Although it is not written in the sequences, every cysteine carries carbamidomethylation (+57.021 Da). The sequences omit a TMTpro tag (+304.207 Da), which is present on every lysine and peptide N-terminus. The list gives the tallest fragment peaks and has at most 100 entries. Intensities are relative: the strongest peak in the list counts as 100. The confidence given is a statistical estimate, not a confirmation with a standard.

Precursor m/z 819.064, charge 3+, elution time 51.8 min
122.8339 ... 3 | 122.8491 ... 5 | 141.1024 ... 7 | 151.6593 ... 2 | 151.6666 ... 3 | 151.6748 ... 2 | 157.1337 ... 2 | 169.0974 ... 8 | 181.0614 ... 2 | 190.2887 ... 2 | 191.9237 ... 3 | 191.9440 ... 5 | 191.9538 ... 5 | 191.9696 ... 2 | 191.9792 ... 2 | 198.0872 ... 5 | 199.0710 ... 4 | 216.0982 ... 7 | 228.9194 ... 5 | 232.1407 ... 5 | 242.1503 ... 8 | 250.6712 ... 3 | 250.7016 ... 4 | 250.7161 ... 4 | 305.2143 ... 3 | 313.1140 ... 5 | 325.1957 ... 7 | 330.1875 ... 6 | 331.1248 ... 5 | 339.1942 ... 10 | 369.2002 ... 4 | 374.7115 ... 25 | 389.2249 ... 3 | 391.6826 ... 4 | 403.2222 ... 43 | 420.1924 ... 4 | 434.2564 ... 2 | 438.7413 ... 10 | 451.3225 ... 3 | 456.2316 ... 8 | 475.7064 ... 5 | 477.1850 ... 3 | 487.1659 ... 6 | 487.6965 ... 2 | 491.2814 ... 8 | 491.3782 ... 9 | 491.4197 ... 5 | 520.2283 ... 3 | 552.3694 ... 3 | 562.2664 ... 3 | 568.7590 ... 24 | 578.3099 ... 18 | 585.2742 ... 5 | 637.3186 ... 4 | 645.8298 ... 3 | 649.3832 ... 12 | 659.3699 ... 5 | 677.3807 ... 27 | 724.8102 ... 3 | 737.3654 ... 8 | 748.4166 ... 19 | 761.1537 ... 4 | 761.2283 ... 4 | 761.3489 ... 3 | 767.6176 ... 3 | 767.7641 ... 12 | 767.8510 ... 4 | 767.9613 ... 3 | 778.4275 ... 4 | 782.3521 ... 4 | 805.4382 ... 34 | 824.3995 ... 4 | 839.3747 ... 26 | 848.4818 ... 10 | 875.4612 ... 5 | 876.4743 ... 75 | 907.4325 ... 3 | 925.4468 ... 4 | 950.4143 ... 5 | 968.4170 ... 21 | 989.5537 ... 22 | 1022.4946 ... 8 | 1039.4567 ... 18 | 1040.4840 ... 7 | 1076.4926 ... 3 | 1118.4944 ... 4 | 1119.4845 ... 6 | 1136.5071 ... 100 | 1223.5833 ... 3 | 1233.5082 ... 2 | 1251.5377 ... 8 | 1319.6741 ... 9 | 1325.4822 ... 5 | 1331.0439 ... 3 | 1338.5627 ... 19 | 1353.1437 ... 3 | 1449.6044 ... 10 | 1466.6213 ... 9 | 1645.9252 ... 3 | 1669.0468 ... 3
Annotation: 232.14 y2+ +GR; 369.20 y3+ +H; 456.23 y4+ +S; 585.27 y5+ +E; 782.35 y7+ +S[-18.0106]Q; 391.68 y7++; 839.37 y8+ +G; 420.19 y8++; 968.42 y9+ +E; 1039.46 y10+ +A; 520.23 y10++; 1136.51 y11+ +P; 568.76 y11++; 1251.54 y12+ +D; 1338.56 y13+ +S; 1466.62 y14+ +Q; 491.28 b2+ +AD; 578.31 b3+ +S; 677.38 b4+ +V; 748.42 b5+ +A; 805.44 b6+ +G; 876.47 b7+ +A; 989.55 b8+ +I; 1319.67 b11+ +QSD; 950.41 y9-H2O+; 475.71 y9-H2O++; 1118.49 y11-H2O+; 1119.48 y11-NH3+; 1449.60 y14-NH3+; 724.81 y14-H2O++; 659.37 b4-H2O+; 649.38 a4+; 848.48 a7+; 141.10 internal PA-CO; 169.10 internal PA; 198.09 internal S[-18.0106]Q; 216.10 internal QS; 242.15 internal IQ; 313.11 internal QSD-H2O; 331.12 internal QSD; 305.21 tag ion
Proposed peptide: ADSVAGAIQSDPAEGS[-18.0106]QESHGR
Chance of being right: 85%
Mods: dehydration on S16
Chemical formula: C94[13C]7H160N30[15N]2O39
Calculated mass: 2454.1696 Da
Explained intensity: 65%
Backbone bonds with an ion: 18 of 21
From protein: Receptor-type tyrosine-protein phosphatase N2 (Ptprn2, P80560)
Taxon: Mus musculus
Precursor neutral mass: 2454.170 Da

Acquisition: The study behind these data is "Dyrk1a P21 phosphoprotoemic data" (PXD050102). Sample: Mus musculus. Conditions of this sample: material: whole brain; time: postnatal day 21; extract: phosphopeptide immunoaffinity enrichment. Cleaved with trypsin. Run on Orbitrap Fusion, fragmented with HCD.